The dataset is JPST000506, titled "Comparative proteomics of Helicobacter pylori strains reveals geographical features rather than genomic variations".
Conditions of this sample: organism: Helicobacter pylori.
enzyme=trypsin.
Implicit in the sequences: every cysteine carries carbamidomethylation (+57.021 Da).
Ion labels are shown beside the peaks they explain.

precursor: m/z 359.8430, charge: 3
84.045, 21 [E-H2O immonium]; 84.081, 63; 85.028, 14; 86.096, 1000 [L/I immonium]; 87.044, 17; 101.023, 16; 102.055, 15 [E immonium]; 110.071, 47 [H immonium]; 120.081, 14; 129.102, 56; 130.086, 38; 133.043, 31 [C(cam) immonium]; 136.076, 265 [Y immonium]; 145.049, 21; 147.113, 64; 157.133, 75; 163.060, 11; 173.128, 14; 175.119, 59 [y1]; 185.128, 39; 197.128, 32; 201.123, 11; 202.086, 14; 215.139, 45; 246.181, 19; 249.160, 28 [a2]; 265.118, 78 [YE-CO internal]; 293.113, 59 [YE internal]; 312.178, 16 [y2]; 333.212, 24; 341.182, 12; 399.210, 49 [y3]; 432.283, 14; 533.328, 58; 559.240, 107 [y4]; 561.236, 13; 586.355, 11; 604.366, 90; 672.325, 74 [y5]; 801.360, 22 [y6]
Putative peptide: IYEICSHR, 0.99
Precursor mass error: -0.1 ppm
Protein match: Valine--tRNA ligase (valS, P56000)
Position in protein: 19-26
Neutral mass: 1076.507 Da
Residues whose order the peaks leave open: I1-Y2